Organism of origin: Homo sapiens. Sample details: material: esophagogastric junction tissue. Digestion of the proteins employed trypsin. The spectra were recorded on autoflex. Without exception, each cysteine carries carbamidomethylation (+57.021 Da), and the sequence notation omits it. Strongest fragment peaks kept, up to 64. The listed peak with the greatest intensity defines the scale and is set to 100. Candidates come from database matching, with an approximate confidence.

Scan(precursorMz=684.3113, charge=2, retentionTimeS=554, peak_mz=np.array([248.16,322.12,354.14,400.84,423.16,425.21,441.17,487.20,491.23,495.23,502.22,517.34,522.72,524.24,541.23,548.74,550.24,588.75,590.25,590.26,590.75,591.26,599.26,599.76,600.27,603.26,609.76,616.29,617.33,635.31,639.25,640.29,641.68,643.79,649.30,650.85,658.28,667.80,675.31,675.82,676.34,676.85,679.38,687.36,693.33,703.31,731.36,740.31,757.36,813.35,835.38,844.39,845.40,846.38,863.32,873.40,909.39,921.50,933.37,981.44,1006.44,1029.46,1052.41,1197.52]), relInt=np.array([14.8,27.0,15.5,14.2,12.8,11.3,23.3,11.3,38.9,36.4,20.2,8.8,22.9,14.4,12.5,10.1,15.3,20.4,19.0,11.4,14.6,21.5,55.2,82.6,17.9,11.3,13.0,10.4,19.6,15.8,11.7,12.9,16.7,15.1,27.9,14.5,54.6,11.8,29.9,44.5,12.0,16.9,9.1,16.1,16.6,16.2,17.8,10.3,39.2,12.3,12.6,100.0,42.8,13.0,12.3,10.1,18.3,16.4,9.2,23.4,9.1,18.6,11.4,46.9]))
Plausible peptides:
- AVTN[Deamidated]HSVYCSTK, 99%
Modifications: deamidation on N4
Calculated monoisotopic mass: 1366.6187 Da
Precursor mass error: -7.8 ppm
Cleavages seen: 8 of 11
Protein match: L-xylulose reductase (DCXR, Q7Z4W1)
Protein positions: 142-153
Protein's organism: Homo sapiens
Measured neutral mass: 1366.608 Da
Stretches of unproven order: A1-V2, C9-S10, T11-K12
Peak annotations: 248.16: y2, 354.14: internal-TN[Deamidated]H, 441.17: internal-TN[Deamidated]HS, 491.23: y8^2, 495.23: y4, 524.24: b5, 548.74: y9^2, 590.26: y10-H2O^2, 590.75: y10-NH3^2, 599.26: y10^2, 640.29: y11-NH3^2, 658.28: y5, 675.31: prec-H2O^2, 675.82: prec-NH3^2, 693.33: b7-NH3, 757.36: y6, 844.39: y7, 873.40: b8, 981.44: y8, 1197.52: y10